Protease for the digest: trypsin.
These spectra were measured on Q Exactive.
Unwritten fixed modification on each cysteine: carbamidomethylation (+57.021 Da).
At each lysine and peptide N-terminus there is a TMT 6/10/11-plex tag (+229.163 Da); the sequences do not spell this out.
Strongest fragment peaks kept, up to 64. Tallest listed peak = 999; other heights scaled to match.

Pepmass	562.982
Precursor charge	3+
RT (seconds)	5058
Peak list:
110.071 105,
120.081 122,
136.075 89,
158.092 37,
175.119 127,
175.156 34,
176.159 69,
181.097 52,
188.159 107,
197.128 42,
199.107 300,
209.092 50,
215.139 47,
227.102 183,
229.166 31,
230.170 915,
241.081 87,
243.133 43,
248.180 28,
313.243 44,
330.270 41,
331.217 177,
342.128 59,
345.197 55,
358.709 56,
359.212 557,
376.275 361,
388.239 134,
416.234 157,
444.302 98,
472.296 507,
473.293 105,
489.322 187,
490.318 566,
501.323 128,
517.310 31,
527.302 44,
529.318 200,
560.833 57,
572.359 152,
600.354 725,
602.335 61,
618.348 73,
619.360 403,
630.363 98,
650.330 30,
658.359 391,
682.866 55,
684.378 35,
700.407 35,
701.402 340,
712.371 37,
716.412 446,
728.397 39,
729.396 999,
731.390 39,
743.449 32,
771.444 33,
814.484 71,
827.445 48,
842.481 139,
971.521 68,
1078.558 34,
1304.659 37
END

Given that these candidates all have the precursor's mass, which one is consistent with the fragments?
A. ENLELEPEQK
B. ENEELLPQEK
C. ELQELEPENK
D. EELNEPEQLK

Final answer: C, ELQELEPENK. Looking at matched b and y ions, we get 2 for A, 2 for B, 11 for C and 3 for D.

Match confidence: firm
Annotation: 376.275 [y1], 490.318 [y2], 619.360 [y3], 716.412 [y4], 358.709 [y4++], 359.212 [b1], 472.296 [b2], 600.354 [b3], 729.396 [b4], 842.481 [b5], 971.521 [b6], 473.293 [y2-NH3], 602.335 [y3-NH3], 827.445 [y5-H2O], 712.371 [b4-NH3], 331.217 [a1], 444.302 [a2], 572.359 [a3], 701.402 [a4], 814.484 [a5], 199.107 [internal EP-CO], 209.092 [internal EP-H2O], 215.139 [internal EL-CO], 227.102 [internal EP], 243.133 [internal EL], 230.170 [whole tag]